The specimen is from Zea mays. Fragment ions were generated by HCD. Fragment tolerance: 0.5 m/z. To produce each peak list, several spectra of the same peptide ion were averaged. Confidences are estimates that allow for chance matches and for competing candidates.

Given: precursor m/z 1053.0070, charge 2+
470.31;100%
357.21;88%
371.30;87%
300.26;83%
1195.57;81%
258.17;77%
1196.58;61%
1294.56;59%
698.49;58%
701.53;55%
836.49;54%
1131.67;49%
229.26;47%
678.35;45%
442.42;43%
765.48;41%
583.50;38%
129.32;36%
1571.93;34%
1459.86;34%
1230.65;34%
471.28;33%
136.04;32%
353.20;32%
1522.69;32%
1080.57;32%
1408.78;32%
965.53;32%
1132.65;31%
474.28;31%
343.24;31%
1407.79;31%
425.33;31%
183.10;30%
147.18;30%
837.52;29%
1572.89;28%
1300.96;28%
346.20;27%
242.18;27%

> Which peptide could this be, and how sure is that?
{"LDAAVLDLVDDEASGM[Oxidation]QAQK": "confident"}

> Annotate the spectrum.
147.18  y1
229.26  b2
300.26  b3
343.24  a4
346.20  y3
353.20  b4-H2O
371.30  b4
470.31  b5
471.28  b5 13C
474.28  y4
583.50  b6
678.35  y6
698.49  b7
765.48  y7
836.49  y8
837.52  y8 13C
965.53  y9
1080.57  y10
1195.57  y11
1196.58  y11 13C
1294.56  y12
1407.79  y13
1408.78  y13 13C
1522.69  y14

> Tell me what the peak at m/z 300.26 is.
The ion b3 accounts for m/z 300.26: the first 3 residues (LDA), charge 1+.